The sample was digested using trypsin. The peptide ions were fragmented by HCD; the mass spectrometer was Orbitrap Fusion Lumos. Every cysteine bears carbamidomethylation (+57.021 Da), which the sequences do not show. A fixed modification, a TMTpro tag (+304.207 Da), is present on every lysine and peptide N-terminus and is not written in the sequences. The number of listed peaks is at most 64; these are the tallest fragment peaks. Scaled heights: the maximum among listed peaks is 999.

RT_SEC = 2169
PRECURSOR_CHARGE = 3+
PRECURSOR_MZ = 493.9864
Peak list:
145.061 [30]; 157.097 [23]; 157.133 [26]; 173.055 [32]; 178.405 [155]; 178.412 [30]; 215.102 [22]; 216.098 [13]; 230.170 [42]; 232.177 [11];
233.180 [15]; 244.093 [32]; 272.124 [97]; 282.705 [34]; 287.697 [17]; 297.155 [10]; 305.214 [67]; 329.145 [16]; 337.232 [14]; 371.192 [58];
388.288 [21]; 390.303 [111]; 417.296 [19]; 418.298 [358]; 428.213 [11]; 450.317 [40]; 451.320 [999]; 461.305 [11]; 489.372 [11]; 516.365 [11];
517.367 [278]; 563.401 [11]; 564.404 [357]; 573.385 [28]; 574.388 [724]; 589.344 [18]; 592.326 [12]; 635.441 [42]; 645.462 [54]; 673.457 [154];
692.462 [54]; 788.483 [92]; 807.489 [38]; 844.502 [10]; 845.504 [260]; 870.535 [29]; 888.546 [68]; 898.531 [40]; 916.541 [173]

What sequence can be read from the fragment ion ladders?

Precursor m/z 493.9864 at 3+ works out to 1478.937 Da neutral mass.

The y-ion series, read from the C-terminus, with a start of 19.018 (water plus a proton):
y1 451.320: +432.302 = K(+304.21)
y2 564.404: +113.084 = L/I
y3 635.441: +71.037 = A
y4 692.462: +57.021 = G
y5 807.489: +115.027 = D
From the final y ion to the whole peptide (MH+): 672.46 = a stretch of undetermined residues

b series (read from the N-terminus; start 1.007, a proton):
b1 418.298: +417.291 = L/I with the terminal +304.21
b2 517.367: +99.069 = V
b3 574.388: +57.021 = G
b4 673.457: +99.069 = V
b5 788.483: +115.026 = D
b6 845.504: +57.021 = G
b7 916.541: +71.037 = A
Last b -> MH+ - H2O (whole peptide): 545.39 = a mass that would fit K(+304.21) + L/I

The peptide assignment is IVGVDGAIK, for which the calculated mass is 1478.932 Da. Note that the steps do not separate L from I.

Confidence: 0.99
Assigned peaks: internal DG-CO (145.061), internal VG (157.097), internal DG (173.055), internal VD (215.102), internal DGA (244.093), internal GVD (272.124), y2++ (282.705), cleaved tag (305.214), internal GVDG (329.145), internal VGVD (371.192), a1+ (390.303), b1+ (418.298), y1+ (451.320), a2+ (489.372), b2+ (517.367), y2+ (564.404), b3+ (574.388), y3+ (635.441), a4+ (645.462), b4+ (673.457), y4+ (692.462), b5+ (788.483), y5+ (807.489), b6+ (845.504), y6-H2O+ (888.546), b7-H2O+ (898.531), b7+ (916.541)